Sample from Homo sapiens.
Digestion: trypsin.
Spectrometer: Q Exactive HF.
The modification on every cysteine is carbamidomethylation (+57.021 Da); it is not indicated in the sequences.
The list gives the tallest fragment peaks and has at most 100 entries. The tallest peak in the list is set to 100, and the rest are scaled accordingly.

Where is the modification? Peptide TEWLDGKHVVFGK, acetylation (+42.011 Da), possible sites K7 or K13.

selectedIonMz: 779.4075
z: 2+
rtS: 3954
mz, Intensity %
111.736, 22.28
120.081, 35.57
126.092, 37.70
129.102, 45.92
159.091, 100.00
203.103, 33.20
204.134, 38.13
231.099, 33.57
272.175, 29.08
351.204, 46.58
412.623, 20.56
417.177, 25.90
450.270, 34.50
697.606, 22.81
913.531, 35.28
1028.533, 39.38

Looking at y2+ at 204.134, y3+ at 351.204 and y4+ at 450.270, the match is with K7, not with K13. The site of modification is K7; the peptide is TEWLDGK[+42.0106]HVVFGK.

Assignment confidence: almost certain, 99%
Peak labels: 120.081 -> imm. F, 126.092 -> imm. K(ac)-NH3, 129.102 -> y1-H2O+, 159.091 -> imm. W, 203.103 -> a2+, 204.134 -> y2+, 231.099 -> b2+, 351.204 -> y3+, 417.177 -> b3+, 450.270 -> y4+, 913.531 -> y8+, 1028.533 -> y9+